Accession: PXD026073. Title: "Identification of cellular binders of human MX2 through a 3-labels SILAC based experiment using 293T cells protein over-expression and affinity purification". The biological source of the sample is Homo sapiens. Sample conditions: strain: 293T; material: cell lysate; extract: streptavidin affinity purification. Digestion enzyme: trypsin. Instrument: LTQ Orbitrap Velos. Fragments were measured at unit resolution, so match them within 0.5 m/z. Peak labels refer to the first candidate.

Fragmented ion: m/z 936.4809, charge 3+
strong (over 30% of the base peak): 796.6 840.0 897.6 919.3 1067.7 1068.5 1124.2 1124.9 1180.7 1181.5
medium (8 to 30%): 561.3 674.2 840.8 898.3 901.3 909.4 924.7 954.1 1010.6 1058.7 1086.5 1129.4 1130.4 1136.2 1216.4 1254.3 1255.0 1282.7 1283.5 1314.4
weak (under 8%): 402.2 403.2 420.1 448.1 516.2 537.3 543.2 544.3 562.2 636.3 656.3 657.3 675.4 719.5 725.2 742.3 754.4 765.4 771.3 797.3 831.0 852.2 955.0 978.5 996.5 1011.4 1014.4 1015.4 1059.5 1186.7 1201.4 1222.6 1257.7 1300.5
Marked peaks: {"1067.7": "y20(2+)", "1180.7": "y22(2+)", "1124.2": "y21(2+)", "840.0": "y16(2+)", "897.6": "y17(2+)", "796.6": "y15(2+)", "954.1": "y18(2+)", "1282.7": "y24(2+)", "1010.6": "y19(2+)", "901.3": "b9", "1254.3": "y23(2+)", "1129.4": "b11", "1314.4": "b26(2+)", "898.3": "y26(3+)", "1086.5": "y10 or b21(2+)", "1136.2": "b22(2+)", "674.2": "b7", "1058.7": "y20-H2O(2+)", "1130.4": "b11 isotope", "1216.4": "b12", "561.3": "b6", "1014.4": "b10", "1201.4": "y11", "636.3": "y6", "1015.4": "b10 isotope", "1257.7": "b25(2+)", "1186.7": "b23(2+)", "448.1": "b5", "675.4": "b7 isotope", "656.3": "b7-H2O", "978.5": "b19(2+)", "1300.5": "y12", "537.3": "y5", "765.4": "y7", "996.5": "b10-H2O", "771.3": "b8-NH3", "754.4": "b15(2+)", "719.5": "y13(2+)", "562.2": "b6 isotope"}
Top hit: DGAGFLINLIDSPGHVDFSSEVTAALR(+6.02)
ID confidence: high
Chemical formula: C118[13C]6H193N33O41
Monoisotopic mass: 2806.4233 Da
Precursor error: -0.9 ppm
Backbone bonds with an ion: 21 of 26
Protein's organism: Homo sapiens
Measured neutral mass: 2806.421 Da
Order not fixed by the main ion series: G2-A3, P13-G14, D17-S19